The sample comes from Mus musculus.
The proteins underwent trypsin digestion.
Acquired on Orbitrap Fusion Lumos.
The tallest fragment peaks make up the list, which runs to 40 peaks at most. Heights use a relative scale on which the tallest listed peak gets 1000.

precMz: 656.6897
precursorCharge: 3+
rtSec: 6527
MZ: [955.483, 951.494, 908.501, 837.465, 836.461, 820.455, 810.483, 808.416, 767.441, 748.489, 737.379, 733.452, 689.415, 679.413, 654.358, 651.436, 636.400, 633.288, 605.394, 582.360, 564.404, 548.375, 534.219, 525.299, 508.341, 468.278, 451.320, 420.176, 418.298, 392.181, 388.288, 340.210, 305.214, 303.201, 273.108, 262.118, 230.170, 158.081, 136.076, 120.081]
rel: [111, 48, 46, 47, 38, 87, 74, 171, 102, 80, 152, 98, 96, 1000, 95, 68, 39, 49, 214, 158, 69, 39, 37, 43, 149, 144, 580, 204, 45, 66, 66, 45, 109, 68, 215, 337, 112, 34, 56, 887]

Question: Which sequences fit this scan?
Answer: [TMTpro]-YGPDAFFNFPGK[TMTpro]
Reliability: 99%
Other possibilities: none

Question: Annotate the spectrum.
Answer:
immonium F: 120.081
y(1): 451.320
FN internal: 262.118
y(3): 605.394
b(5): 808.416
b(4): 737.379
y(2): 508.341
b(1): 468.278
b(6): 955.483
tag ion: 305.214
y(3)^2: 303.201
immonium Y: 136.076
b(2): 525.299

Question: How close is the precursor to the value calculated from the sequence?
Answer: The theoretical value, m/z 656.6886, yields a relative error of +1.7 ppm.

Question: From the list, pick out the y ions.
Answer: y1, y2 and y3.